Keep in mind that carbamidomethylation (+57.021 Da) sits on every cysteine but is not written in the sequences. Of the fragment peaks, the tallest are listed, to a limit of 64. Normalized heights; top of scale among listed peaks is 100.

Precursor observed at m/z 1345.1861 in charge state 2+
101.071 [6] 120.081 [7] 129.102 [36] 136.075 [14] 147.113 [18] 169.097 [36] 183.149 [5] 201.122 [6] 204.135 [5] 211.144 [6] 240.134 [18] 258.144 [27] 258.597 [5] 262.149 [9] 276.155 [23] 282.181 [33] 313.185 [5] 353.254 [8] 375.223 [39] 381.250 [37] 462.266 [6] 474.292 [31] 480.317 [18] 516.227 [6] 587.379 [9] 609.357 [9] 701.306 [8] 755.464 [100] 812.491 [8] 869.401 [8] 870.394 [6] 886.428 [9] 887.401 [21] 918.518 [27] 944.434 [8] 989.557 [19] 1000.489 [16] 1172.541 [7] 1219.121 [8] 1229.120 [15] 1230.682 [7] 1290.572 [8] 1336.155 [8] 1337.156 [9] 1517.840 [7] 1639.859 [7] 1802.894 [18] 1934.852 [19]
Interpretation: no peptide assigned

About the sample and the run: Species of origin: Homo sapiens. The sample: strain: HEK293T; material: nuclear extract pull-down; extract: mononucleosome pull-down, in-gel digest; bait: H2AK119ub1 mononucleosome and unmodified H2A mononucleosome mixed. Enzyme: trypsin. Instrument: Q Exactive, HCD.